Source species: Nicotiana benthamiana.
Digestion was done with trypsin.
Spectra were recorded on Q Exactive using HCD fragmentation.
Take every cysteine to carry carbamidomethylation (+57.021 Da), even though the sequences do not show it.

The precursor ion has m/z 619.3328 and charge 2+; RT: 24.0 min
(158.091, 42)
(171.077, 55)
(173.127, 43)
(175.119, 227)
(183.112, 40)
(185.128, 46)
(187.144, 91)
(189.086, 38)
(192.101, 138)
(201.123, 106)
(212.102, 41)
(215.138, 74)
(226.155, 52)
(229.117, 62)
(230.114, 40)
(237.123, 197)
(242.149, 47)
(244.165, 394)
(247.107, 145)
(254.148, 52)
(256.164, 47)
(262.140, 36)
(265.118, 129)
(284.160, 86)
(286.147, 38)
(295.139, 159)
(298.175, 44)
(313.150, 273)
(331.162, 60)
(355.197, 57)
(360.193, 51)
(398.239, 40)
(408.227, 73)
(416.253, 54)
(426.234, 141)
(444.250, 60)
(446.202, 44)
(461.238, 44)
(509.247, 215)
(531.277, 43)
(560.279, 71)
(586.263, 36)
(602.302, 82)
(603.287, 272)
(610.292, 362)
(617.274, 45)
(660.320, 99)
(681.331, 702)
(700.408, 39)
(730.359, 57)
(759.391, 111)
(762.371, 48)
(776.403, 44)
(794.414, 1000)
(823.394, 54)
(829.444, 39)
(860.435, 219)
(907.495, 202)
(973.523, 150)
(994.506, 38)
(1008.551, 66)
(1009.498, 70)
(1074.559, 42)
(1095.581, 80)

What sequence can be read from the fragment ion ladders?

Precursor m/z 619.3328, charge 2+, neutral mass 1236.651 Da.

y ions, from the C-terminus, starting at water plus a proton (19.018):
y1 175.119: +156.101 = R
y ion 509.247: +334.128 = a stretch of undetermined residues
y ion 610.292: +101.045 = T
y ion 681.331: +71.039 = A
y ion 794.414: +113.083 = L/I
y ion 907.495: +113.081 = L/I
y ion 1008.551: +101.056 = T
y ion 1095.581: +87.030 = S
Gap between the last y ion and the whole peptide (MH+): 142.08 = perhaps A + A

b series, read from the N-terminus, beginning at a proton (1.007):
b ion 230.114: +229.107 = tentatively Q + T, order unknown
b ion 331.162: +101.048 = T
b ion 444.250: +113.088 = L/I

That gives <142.08>STLLAT<334.128>R; these steps do not settle the rest. Each L may be isoleucine.

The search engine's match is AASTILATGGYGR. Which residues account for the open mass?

142.08 Da is AA, whose residues add up to 142.074.
334.128 Da is GGYG, whose residues add up to 334.128.
Peptide mass: 1236.646 Da (calculated).

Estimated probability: 99%
Interpreted peaks: {"794.41": "y8", "681.33": "y7", "610.29": "y6", "313.15": "b4-H2O", "175.12": "y1", "509.25": "y5", "907.50": "y9", "426.23": "b5-H2O", "187.14": "TI-CO internal", "1095.58": "y11", "215.14": "TI internal", "1008.55": "y10", "444.25": "b5", "331.16": "b4", "171.08": "ST-H2O internal", "416.25": "a5", "185.13": "LA internal", "776.40": "y8-H2O", "158.09": "y1-NH3", "212.10": "b3-H2O", "230.11": "b3", "189.09": "ST internal"}